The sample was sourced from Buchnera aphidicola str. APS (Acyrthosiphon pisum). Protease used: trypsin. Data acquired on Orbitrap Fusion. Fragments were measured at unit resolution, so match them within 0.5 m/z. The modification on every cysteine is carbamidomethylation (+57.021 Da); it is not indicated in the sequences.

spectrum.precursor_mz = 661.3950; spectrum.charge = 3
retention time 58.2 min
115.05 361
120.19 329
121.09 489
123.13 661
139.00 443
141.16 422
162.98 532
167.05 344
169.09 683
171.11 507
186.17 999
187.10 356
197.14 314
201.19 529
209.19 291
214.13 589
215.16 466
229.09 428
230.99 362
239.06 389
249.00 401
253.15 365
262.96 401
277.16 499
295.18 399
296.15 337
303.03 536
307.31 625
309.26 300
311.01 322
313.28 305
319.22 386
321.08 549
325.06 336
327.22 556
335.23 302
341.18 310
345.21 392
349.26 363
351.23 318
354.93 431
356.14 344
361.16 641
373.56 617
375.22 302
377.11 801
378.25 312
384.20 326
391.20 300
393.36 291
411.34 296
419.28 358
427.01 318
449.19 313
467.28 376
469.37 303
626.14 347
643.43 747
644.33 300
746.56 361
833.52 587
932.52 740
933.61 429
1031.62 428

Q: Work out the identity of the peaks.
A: 120.19: imm. F, 186.17: a2, 214.13: b2, 327.22: b3, 384.20: b4, 427.01: b9(2+), 746.56: y6, 833.52: y7, 932.52: y8, 933.61: y8 13C, 1031.62: y9

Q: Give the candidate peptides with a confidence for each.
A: NVIGIIANGVVVSPFELIK
Confidence in the match: very strong, 99%
Could also be: -

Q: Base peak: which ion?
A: The identity of the m/z 186.17 peak is a2: the first 2 residues (NV), charge 1+, minus CO.

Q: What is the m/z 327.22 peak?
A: m/z: 327.22 | Ion: b3 | Description: the first 3 residues (NVI), charge 1+

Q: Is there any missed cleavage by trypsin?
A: Count: 0.